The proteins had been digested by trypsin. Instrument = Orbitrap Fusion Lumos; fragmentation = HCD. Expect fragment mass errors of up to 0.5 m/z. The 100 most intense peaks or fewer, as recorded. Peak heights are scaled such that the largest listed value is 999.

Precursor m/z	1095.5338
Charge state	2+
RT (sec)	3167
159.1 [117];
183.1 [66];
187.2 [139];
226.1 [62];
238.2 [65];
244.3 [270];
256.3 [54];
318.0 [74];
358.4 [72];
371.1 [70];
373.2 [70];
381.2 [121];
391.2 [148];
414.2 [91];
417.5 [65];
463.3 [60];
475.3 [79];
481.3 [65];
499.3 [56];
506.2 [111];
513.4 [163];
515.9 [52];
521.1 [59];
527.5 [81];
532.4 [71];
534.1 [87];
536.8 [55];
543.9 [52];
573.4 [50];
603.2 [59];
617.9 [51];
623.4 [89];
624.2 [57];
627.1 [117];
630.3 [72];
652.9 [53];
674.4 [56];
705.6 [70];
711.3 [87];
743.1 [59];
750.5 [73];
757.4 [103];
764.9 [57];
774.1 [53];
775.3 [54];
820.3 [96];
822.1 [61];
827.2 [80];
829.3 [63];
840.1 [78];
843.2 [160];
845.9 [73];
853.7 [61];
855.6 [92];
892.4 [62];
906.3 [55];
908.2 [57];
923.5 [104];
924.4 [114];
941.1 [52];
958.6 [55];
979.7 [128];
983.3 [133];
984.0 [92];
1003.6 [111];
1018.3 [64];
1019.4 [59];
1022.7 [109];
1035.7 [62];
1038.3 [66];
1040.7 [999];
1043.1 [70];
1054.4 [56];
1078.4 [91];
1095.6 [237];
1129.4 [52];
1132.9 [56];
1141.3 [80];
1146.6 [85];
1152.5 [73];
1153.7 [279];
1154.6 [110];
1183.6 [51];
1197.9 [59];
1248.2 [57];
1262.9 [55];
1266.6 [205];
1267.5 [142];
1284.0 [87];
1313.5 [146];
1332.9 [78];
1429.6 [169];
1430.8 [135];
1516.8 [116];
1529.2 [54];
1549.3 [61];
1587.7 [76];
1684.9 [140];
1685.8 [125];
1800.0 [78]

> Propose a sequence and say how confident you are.
1) DQFDPASYIIGPEEDLPRK (0.99)

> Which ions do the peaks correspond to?
b2-H2O at 226.1; b2 at 244.3; b3-H2O at 373.2; b3 at 391.2; b4 at 506.2; y4 at 513.4; b5 at 603.2; b6 at 674.4; y6 at 757.4; y15^2+ at 843.2; b8-H2O at 906.3; b8 at 924.4; b18^2+ at 1022.7; y9 at 1040.7; y10 at 1153.7; y10 M+1 at 1154.6; y11 at 1266.6; y11 M+1 at 1267.5; y12 at 1429.6; y12 M+1 at 1430.8; y13 at 1516.8; y15 at 1684.9; y15 M+1 at 1685.8; y16 at 1800.0

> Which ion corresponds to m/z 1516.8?
It is y13 at m/z 1516.8: the last 13 residues (SYIIGPEEDLPRK), charge 1+.

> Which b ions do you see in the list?
b2, b3, b4, b5, b6, b8 and b18.

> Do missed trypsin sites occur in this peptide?
The count is 1, after R18.

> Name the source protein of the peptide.
GATA zinc finger domain-containing protein 1 (GATAD1, Q8WUU5, Homo sapiens), residues 197 to 215.